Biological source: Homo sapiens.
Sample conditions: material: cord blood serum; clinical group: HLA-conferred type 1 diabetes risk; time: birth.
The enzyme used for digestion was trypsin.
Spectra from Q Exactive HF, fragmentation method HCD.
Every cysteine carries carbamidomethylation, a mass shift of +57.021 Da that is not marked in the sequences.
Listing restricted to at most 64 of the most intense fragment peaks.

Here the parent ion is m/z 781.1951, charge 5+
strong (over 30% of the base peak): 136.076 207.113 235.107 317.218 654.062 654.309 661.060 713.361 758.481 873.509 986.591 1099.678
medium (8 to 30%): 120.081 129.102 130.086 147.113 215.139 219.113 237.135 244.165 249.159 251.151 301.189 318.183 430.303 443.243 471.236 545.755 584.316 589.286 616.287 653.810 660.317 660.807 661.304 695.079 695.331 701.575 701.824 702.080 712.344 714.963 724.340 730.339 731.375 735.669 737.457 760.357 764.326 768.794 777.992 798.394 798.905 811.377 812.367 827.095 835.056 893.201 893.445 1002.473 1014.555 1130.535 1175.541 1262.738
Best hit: SFVHLEPM(+15.99)SHELPCGHTQTVQAHYILN(+0.98)GGTLLGLK [moderate]; else SFVHLEP(+15.99)MSHELPCGHTQTVQAHYILN(+0.98)GGTLLGLK [very weak]
The site of the modification is ambiguous.
From protein: Alpha-2-macroglobulin (A2M, P01023) | Residues: 457-491 | Measured neutral mass: 3900.939 Da
Peak identities (best match): F immonium = 120.081, y(1)-H2O = 129.102, y(1)-NH3 = 130.086, Y immonium = 136.076, y(1) = 147.113, a(2) = 207.113, int. TL = 215.139, b(2) = 235.107, int. VH = 237.135, int. HL = 251.151, y(3) = 317.218, y(4) = 430.303, a(4) = 443.243, b(4) = 471.236, b(5) = 584.316, b(12)++ = 712.344, b(6) = 713.361, b(19)+++ = 735.669, y(8) = 758.481, b(21)+++ = 811.377, y(23)+++ = 827.095, b(22)+++ = 835.056, y(9) = 873.509, y(10) = 986.591, y(19)++ = 1014.555, y(11) = 1099.678, y(12) = 1262.738